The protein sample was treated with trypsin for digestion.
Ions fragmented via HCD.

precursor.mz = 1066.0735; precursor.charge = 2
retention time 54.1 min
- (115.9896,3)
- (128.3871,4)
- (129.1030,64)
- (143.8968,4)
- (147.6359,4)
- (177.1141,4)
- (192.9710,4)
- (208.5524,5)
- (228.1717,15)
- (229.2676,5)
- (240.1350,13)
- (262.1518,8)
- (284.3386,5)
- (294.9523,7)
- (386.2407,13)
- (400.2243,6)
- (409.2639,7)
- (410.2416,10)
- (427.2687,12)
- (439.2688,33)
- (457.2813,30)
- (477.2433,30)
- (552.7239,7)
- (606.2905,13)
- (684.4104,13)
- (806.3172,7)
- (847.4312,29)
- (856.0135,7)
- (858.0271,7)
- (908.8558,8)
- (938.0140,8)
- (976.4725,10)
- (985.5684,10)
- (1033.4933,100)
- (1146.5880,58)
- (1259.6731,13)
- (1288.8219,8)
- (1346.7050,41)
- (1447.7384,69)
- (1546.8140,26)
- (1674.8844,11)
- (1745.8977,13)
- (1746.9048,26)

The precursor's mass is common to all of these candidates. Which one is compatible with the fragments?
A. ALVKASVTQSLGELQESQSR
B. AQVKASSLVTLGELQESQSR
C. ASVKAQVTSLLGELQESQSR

Option C, ASVKAQVTSLLGELQESQSR. Compare the matched b and y ions: 8 for A, 11 for B and 17 for C.

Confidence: 99%
Fragment matches:
y2: 262.1518
y4: 477.2433
y5: 606.2905
y7: 847.4312
y8: 976.4725
y9: 1033.4933
y10: 1146.5880
y11: 1259.6731
y12: 1346.7050
y13: 1447.7384
y14: 1546.8140
y15: 1674.8844
y16: 1745.8977
b4: 386.2407
b5: 457.2813
b7: 684.4104
b10: 985.5684
b3-H2O: 240.1350
b5-H2O: 439.2688
internal VK: 228.1717
internal VKAQ: 427.2687
y16 isotope: 1746.9048